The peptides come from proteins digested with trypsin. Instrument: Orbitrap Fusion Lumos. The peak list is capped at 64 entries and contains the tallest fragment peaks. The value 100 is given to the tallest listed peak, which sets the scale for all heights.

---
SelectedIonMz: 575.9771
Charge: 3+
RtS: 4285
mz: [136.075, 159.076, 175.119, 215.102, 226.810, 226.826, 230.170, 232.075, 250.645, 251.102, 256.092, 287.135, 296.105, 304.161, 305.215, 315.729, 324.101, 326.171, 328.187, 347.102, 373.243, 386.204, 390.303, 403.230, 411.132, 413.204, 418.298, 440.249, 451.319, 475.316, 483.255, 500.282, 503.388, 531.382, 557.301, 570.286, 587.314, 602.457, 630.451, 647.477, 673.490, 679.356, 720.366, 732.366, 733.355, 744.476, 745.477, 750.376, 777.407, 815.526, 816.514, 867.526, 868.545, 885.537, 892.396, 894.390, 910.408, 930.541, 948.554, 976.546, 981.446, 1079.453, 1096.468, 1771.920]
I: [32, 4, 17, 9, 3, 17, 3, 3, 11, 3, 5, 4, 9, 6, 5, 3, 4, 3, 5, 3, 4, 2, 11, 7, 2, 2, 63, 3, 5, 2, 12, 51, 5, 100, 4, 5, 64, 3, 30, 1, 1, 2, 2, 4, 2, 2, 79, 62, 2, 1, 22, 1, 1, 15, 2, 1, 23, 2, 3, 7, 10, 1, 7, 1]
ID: [TMTpro]-LLVDAC[Carbamidomethyl]YSPVER (99%)
Monoisotopic mass: 1724.9092 Da
Matched intensity: 89%
Bonds covered: 11 of 11
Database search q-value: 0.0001
Peaks accounted for: 175.119 y1 | 304.161 y2 | 403.230 y3 | 500.282 y4 | 250.645 y4²⁺ | 587.314 y5 | 750.376 y6 | 910.408 y7 | 981.446 y8 | 1096.468 y9 | 418.298 b1 | 531.382 b2 | 630.451 b3 | 745.477 b4 | 816.514 b5 | 976.546 b6 | 287.135 y2-NH3 | 386.204 y3-NH3 | 483.255 y4-NH3 | 570.286 y5-NH3 | 732.366 y6-H2O | 733.355 y6-NH3 | 892.396 y7-H2O | 1079.453 y9-NH3 | 390.303 a1 | 503.388 a2 | 602.457 a3 | 948.554 a6 | 215.102 internal VD | 232.075 internal AC[Carbamidomethyl] | 251.102 internal YS | 296.105 internal C[Carbamidomethyl]Y-CO | 324.101 internal C[Carbamidomethyl]Y | 326.171 internal PVE | 328.187 internal LVD | 347.102 internal DAC[Carbamidomethyl] | 411.132 internal C[Carbamidomethyl]YS | 413.204 internal SPVE | 136.075 imm(Y) | 305.215 intact tag